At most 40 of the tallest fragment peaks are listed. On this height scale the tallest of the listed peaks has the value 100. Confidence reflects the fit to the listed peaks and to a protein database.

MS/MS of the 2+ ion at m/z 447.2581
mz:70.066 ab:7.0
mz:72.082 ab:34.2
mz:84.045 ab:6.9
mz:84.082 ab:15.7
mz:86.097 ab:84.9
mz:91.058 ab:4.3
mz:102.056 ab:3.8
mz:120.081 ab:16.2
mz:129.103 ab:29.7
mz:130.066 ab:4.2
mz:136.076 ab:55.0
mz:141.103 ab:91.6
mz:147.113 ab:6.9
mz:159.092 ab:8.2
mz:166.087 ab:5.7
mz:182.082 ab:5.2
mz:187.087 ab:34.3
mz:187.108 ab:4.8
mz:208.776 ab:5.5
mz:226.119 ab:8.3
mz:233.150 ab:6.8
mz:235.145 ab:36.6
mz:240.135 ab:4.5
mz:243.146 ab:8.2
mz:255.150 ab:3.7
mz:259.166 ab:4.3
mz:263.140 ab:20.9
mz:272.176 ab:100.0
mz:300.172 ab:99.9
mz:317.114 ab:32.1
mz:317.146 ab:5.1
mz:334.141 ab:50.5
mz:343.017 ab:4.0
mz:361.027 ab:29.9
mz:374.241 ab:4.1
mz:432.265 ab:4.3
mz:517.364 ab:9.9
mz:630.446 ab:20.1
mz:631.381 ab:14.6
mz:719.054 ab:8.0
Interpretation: VYASVNKI (0.60)
Matched peaks: 86.10 -> imm. L/I | 136.08 -> imm. Y | 235.15 -> a2 | 72.08 -> imm. V | 263.14 -> b2 | 84.08 -> imm. K-NH3 | 631.38 -> y6 | 374.24 -> y3

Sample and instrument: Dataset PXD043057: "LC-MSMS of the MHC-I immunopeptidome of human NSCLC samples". This one is from Homo sapiens. Sample conditions: material: lung tumor tissue; clinical group: non-small cell lung carcinoma; extract: MHC class I immunoprecipitation (W6/32), eluted peptides. Which protease was used? None; the peptides were measured undigested. The experiment used orbitrap as its mass spectrometer.